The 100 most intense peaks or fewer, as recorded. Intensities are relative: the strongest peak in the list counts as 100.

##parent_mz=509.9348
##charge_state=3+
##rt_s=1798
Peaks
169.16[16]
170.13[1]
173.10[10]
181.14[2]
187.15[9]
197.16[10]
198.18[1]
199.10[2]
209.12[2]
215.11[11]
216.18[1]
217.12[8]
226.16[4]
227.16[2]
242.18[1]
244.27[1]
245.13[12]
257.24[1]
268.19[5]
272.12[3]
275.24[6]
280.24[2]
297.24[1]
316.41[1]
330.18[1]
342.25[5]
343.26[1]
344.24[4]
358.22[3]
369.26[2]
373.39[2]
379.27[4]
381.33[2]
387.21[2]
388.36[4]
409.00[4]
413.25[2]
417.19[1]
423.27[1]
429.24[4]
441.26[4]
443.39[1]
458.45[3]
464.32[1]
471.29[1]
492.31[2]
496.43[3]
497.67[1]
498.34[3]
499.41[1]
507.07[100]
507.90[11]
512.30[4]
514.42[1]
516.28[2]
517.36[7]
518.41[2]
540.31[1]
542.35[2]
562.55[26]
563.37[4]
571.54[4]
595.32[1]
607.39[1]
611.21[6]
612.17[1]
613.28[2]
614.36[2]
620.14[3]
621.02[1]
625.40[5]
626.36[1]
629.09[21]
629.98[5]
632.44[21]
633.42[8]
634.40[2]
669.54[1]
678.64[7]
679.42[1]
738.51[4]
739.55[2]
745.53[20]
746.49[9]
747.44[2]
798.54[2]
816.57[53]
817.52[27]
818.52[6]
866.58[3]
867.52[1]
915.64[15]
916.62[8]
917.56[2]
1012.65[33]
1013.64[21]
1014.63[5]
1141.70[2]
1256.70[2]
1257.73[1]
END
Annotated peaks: 275.24 [y2]; 388.36 [y3]; 517.36 [y4]; 632.44 [y5]; 745.53 [y6]; 373.39 [y6++]; 816.57 [y7]; 409.00 [y7++]; 915.64 [y8]; 458.45 [y8++]; 1012.65 [y9]; 507.07 [y9++]; 571.54 [y10++]; 1256.70 [y11]; 629.09 [y11++]; 678.64 [y12++]; 173.10 [b2]; 272.12 [b3]; 516.28 [b5]; 518.41 [y4 isotope]; 633.42 [y5 isotope]; 746.49 [y6 isotope]; 817.52 [y7 isotope]; 916.62 [y8 isotope]; 1013.64 [y9 isotope]; 1257.73 [y11 isotope]
Rank 1: GDVDEPVAIDEIKK (0.99)
Modifications: none | Precursor mass error: -0.2 ppm | Bond coverage: 11 of 13 | Precursor neutral mass: 1526.783 Da

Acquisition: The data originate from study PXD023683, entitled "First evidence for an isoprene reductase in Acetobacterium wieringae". Sample conditions: organism: enrichment culture (Acetobacterium wieringae and Comamonas sp.); material: cells; medium: H2/bicarbonate minimal medium; treatment: isoprene; time: 10 days. Proteolysis: trypsin. Spectra were acquired by HCD fragmentation; the instrument was Orbitrap Fusion Lumos. Fragment m/z values are accurate only to about 0.5.